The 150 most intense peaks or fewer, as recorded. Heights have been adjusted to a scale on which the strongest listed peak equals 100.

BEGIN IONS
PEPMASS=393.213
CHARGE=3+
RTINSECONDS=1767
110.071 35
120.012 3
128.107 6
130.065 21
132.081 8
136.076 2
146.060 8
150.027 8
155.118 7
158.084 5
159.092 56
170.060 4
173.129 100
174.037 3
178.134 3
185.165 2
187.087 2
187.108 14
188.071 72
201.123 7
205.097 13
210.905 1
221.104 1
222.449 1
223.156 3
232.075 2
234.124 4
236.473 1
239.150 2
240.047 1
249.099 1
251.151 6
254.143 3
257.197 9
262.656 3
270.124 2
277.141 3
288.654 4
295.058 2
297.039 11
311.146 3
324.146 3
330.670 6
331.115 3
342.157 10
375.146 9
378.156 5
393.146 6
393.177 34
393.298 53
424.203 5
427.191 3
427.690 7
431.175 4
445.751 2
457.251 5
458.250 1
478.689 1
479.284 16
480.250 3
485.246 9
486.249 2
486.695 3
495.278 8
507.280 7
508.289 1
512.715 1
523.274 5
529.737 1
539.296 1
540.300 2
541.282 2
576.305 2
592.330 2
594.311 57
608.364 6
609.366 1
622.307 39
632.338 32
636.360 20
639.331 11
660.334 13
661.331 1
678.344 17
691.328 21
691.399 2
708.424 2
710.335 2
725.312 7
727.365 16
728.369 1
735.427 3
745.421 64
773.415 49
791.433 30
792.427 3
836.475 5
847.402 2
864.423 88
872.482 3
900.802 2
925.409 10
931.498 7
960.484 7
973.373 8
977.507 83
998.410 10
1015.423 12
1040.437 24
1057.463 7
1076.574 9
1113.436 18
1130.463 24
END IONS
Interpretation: TVIHRTQHW
Estimated confidence: high, 99%
Monoisotopic mass: 1176.6152 Da; Cleavages seen: 6 of 8; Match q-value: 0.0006; From protein: Growth factor receptor-bound protein 10 (GRB10, Q13322); Residues: 485-493; Precursor neutral mass: 1176.617 Da
Peak assignments: 110.07 is H immonium; 159.09 is W immonium; 173.13 is a2; 187.09 is y1-H2O; 201.12 is b2; 205.10 is y1; 324.15 is y2-H2O; 342.16 is y2; 424.20 is y6-NH3(2+); 480.25 is y7-H2O(2+); 523.27 is int. HRTQ; 710.34 is y5-NH3; 727.37 is y5; 728.37 is y5+i; 836.48 is b7; 847.40 is y6-NH3; 864.42 is y6; 960.48 is y7-NH3; 977.51 is y7; 1076.57 is y8

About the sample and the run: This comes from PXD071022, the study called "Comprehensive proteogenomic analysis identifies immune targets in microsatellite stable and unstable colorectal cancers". Species sampled: Homo sapiens. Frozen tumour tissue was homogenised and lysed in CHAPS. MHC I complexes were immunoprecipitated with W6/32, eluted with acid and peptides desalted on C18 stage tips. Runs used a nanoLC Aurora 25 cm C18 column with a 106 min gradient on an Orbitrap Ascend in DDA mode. Take into account that no protease digestion was applied to these peptides. Spectra were acquired on Orbitrap Ascend.